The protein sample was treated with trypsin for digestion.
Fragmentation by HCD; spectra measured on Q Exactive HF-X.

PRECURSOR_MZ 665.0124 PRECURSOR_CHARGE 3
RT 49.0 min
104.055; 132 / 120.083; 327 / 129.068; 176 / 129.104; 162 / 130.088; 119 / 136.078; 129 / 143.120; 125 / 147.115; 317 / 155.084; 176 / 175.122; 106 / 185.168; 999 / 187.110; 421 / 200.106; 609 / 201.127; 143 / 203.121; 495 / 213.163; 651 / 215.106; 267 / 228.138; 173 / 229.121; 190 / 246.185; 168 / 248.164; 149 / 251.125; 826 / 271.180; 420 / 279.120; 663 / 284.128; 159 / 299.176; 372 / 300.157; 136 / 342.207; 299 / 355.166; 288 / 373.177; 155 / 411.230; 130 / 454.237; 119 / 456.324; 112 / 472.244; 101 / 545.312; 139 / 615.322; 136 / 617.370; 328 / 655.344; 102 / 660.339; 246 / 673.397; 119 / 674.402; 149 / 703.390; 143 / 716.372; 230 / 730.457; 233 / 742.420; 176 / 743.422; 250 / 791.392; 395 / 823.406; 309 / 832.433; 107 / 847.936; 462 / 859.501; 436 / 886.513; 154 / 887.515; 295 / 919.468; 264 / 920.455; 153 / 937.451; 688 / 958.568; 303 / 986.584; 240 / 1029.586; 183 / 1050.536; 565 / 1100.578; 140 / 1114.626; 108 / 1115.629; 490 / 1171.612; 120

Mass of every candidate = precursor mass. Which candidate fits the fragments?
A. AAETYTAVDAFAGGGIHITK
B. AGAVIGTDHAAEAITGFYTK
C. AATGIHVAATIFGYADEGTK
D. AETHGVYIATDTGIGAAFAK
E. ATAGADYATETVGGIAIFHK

B; AGAVIGTDHAAEAITGFYTK. Matched b and y ions: 3 for A, 12 for B, 2 for C, 1 for D and 1 for E.

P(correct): 99%
Fragment ions: 200.106 b3, 847.936 y16++, 271.180 a4, 791.392 y15++, 299.176 b4, 120.083 imm. F, 147.115 y1, 716.372 y6, 129.068 b2, 228.138 GAV internal, 129.104 y1-H2O, 248.164 y2, 1100.578 y10, 615.322 y5, 411.230 y3, 136.078 imm. Y, 1171.612 y11, 130.088 y1-NH3
Probable co-eluting peptide: FMINYDEIQR, charge 2, m/z 664.83; its peaks: 175.122 y1, 279.120 b2, 545.312 y4, 660.339 y5, 823.406 y6, 937.451 y7, 1050.536 y8